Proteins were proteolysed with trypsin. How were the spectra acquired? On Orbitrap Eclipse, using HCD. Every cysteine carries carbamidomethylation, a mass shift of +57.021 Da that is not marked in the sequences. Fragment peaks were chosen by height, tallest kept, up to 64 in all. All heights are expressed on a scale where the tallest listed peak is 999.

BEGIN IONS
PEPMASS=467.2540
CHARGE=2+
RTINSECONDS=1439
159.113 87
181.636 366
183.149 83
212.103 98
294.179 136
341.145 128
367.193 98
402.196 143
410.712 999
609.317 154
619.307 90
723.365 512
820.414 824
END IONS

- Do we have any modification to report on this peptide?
  None to report.

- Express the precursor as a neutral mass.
  From (m/z − 1.00728) × 2 we get 932.493 Da.

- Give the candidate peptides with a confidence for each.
  IPNESVFK
Confidence: 0.99

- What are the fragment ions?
  183.149	a_2+
212.103	internal PN
294.179	y_2+
341.145	internal PNE
402.196	y_7-NH3++
410.712	y_7++
609.317	y_5+
723.365	y_6+
820.414	y_7+

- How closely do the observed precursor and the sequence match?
  Theoretical m/z = 467.2556, thus error = -3.5 ppm.

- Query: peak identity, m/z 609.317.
  That peak, m/z 609.317, is y_5+: the last 5 residues (ESVFK), charge 1+.

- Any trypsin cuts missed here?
  No site was missed.